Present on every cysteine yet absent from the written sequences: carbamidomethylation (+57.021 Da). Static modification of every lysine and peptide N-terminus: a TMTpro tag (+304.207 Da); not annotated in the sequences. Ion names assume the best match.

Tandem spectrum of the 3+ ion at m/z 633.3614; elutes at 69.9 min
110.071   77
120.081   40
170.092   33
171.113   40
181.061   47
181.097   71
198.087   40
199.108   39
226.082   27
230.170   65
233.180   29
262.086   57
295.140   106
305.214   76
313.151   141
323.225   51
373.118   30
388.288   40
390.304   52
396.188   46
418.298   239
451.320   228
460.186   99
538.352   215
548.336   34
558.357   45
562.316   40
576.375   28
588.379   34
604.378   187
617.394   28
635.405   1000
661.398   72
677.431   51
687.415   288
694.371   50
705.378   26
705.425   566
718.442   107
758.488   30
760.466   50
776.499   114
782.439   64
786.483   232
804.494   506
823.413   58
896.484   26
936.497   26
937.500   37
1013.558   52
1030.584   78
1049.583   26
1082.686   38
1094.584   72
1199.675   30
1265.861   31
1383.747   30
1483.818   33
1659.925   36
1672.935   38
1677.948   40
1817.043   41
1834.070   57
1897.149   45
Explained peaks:
- 451.320: y1 +K
- 538.352: y2 +S
- 635.405: y3 +P
- 782.439: y4 +M[Oxidation]
- 896.484: y5 +N
- 1094.584: y7 +PT
- 418.298: b1 +L
- 604.378: b2 +W
- 705.425: b3 +T
- 804.494: b4 +V
- 617.394: y3-H2O
- 718.442: y4-CH4SO
- 1030.584: y7-CH4SO
- 687.415: b3-H2O
- 786.483: b4-H2O
- 1199.675: b8-CH4SO
- 390.304: a1
- 677.431: a3
- 776.499: a4
- 171.113: PT-CO internal
- 181.097: PT-H2O internal
- 199.108: PT internal
- 262.086: NM[Oxidation] internal
- 295.140: PTN-H2O internal
- 313.151: PTN internal
- 460.186: PTNM[Oxidation] internal
- 305.214: whole tag
Proposed peptide: LWTVPTNM[Oxidation]PSK
Assignment confidence: 99%
Mods: oxidation on M8
Molecular formula: C74[13C]14H142N16[15N]4O23S
Mass error: -0.3 ppm
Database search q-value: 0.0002
Precursor neutral mass: 1897.062 Da
Order taken from the database: P5-T6

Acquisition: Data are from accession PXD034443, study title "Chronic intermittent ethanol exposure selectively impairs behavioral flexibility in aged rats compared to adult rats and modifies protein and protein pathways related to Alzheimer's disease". Sample origin: Rattus norvegicus. Conditions of this sample: material: hippocampus; time: young adult (8 weeks old at start); tmt mix: ethanol gavage and water gavage rats; fraction: 22. Protease: trypsin. These spectra were measured on Q Exactive HF.